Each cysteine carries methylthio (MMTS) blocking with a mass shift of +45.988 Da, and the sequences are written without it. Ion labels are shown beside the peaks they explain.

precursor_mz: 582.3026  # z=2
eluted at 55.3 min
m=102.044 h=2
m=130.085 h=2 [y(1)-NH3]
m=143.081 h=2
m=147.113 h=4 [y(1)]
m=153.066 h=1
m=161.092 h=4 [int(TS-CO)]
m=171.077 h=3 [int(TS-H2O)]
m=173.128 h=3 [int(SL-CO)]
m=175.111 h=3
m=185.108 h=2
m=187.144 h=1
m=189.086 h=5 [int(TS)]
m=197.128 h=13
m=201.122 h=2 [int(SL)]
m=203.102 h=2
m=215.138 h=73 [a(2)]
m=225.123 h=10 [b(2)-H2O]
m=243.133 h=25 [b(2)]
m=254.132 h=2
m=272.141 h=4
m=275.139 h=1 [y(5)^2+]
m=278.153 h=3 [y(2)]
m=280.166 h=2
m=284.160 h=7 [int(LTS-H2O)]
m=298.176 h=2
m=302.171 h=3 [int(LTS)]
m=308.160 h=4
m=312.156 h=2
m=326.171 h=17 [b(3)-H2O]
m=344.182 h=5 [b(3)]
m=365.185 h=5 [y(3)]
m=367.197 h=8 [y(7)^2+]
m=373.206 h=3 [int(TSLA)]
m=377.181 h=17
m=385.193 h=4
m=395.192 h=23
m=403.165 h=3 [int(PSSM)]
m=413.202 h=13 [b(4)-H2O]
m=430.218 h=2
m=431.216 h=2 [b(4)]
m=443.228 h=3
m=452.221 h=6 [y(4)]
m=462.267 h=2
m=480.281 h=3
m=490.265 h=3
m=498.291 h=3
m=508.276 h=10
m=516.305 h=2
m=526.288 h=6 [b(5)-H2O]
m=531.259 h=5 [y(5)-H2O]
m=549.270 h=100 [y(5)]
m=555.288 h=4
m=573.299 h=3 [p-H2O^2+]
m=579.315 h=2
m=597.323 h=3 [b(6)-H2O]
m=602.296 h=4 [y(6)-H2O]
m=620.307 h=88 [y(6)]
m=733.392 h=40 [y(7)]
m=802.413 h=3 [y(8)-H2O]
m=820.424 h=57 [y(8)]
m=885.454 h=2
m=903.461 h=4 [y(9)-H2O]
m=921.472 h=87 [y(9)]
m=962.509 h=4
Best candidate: ELTSLAPSSMK
Probability correct: 0.99
Modifications: none
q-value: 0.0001
Observed mass: 1162.591 Da
Stretches of unproven order: E1-L2

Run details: Sample: Paramecium triaurelia. Sample conditions: strain: 51; material: whole cells; time: about 1.5 h before onset of autogamy; extract: anti-FLAG immunoprecipitation. Enzymatic digestion was performed using trypsin. Source instrument: LTQ Orbitrap Elite.